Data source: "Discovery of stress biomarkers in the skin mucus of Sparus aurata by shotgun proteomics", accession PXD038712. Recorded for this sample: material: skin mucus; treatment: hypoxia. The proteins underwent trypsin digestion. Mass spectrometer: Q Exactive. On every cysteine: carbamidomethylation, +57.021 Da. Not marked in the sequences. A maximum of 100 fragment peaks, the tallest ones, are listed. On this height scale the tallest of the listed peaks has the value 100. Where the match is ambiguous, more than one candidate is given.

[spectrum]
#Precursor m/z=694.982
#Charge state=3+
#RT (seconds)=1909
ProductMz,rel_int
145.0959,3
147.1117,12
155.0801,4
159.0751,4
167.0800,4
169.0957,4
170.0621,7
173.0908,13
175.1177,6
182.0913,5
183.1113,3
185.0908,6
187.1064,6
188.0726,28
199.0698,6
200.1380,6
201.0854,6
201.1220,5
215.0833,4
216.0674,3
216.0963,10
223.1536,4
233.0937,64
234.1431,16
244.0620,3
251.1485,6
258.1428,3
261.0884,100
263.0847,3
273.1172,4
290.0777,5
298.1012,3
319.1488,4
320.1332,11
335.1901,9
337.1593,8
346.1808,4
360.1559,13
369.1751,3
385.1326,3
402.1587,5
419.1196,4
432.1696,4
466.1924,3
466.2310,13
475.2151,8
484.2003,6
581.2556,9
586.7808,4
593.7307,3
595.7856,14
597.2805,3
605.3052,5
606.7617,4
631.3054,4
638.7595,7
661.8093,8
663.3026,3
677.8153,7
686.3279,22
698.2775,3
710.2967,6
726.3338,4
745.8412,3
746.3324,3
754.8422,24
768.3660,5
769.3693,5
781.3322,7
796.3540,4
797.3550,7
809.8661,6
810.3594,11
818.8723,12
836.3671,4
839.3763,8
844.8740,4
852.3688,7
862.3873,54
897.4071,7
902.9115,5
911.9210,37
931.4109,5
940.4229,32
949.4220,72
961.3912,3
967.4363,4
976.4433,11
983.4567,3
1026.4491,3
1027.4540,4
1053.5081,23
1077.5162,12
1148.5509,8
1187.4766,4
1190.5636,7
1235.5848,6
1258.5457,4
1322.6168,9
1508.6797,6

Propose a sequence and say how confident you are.
MEVSQGESSAKPAAEDMTSK [99%]

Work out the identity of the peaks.
ion	m/z
y1	147.1117
int(SA)	159.0751
int(PA)	169.0957
int(VS)	187.1064
int(AK)	200.1380
int(SQ)	216.0963
a2	233.0937
y2	234.1431
b2	261.0884
int(SQG)	273.1172
y3	335.1901
b3	360.1559
int(PAAE)	369.1751
int(SQGE)	402.1587
y4	466.2310
y9^2+	475.2151
int(PAAED)	484.2003
y5	581.2556
y13^2+	661.8093
y6	710.2967
y14^2+	726.3338
y15-H2O^2+	745.8412
y15-NH3^2+	746.3324
y15^2+	754.8422
y7	781.3322
y16-H2O^2+	809.8661
y16-NH3^2+	810.3594
y16^2+	818.8723
y8	852.3688
y17^2+	862.3873
y18-H2O^2+	902.9115
y18^2+	911.9210
y9-H2O	931.4109
y9	949.4220
y19-H2O^2+	967.4363
y19^2+	976.4433
y10	1077.5162
y11	1148.5509
y12	1235.5848
y13	1322.6168
y15	1508.6797
Likely co-fragmented peptide: AECEEYCGLQK (2+), giving b2 201.0854, y5 605.3052, y6 768.3660, y7 897.4071, y8 1026.4491